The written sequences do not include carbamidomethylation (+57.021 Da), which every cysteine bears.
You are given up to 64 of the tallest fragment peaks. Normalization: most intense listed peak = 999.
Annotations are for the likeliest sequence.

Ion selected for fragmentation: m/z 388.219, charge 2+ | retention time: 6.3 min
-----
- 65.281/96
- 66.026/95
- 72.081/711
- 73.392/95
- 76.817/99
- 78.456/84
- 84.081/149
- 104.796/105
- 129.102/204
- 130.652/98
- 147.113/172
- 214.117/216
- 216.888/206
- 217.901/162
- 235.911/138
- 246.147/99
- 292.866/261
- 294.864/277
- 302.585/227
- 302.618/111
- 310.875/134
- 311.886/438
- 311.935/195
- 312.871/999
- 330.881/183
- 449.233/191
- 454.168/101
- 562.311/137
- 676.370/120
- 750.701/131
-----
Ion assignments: 147.113 y1 +K; 449.233 y4 +SSQ; 562.311 y5 +I; 676.370 y6 +N; 214.117 b2 +VN; 129.102 y1-H2O; 72.081 imm V; 84.081 imm K-NH3
Ranked matches: {"VNISSQK": 0.98}
Modified residues: none
Molecular formula: C32H58N10O12
Theoretical neutral mass: 774.4236 Da
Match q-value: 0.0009
Source protein: Eisosome protein 1 (ASPBRDRAFT_45014, A0A1L9UGF9)
Species: Aspergillus brasiliensis
Order not fixed by the main ion series: S4-Q6

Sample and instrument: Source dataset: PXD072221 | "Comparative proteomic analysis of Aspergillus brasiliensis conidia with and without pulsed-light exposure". organism=Aspergillus brasiliensis CBS 101740. Digestion: trypsin. The instrument used was Q Exactive HF.